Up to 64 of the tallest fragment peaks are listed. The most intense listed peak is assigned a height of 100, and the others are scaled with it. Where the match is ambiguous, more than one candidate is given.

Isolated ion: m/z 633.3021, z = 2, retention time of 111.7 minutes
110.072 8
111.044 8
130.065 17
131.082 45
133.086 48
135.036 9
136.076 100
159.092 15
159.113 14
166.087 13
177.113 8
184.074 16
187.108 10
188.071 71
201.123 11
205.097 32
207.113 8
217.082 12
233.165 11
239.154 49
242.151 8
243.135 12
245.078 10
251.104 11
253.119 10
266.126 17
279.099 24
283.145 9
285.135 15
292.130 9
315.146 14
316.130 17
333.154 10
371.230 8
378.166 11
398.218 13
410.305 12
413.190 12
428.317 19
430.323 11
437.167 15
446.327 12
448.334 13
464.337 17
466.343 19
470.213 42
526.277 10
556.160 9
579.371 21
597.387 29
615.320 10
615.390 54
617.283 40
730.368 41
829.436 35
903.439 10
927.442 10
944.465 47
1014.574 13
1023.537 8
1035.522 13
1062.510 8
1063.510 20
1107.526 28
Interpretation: SAYDVLFHQW
Conf.: very strong, 99%
Runners-up: nothing close
Molecular formula: C61H80N14O16 | Monoisotopic mass: 1264.5877 Da | Bonds covered: 8 of 9 | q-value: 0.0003 | Residues whose order the peaks leave open: S1-A2
Peak identities: {"205.097": "y1", "333.154": "y2", "470.213": "y3", "617.283": "y4", "730.368": "y5", "829.436": "y6", "944.465": "y7", "1107.526": "y8", "437.167": "b4", "315.146": "y2-H2O", "316.130": "y2-NH3", "927.442": "y7-NH3", "131.082": "a2", "378.166": "internal YDV", "398.218": "internal LFH", "413.190": "internal FHQ", "526.277": "internal LFHQ", "110.072": "imm H", "136.076": "imm Y", "159.092": "imm W"}

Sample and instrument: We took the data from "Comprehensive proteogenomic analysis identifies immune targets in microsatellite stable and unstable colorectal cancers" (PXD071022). Sample origin: Homo sapiens. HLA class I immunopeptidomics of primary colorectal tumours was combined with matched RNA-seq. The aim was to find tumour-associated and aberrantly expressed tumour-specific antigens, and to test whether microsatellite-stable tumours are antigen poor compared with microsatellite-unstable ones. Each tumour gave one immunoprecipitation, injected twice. The sample: material: primary tumor tissue (large intestine); clinical group: colorectal adenocarcinoma; extract: HLA class I peptides (W6/32 immunoprecipitation). Take into account that no protease digestion was applied to these peptides. MS instrument: Orbitrap Ascend.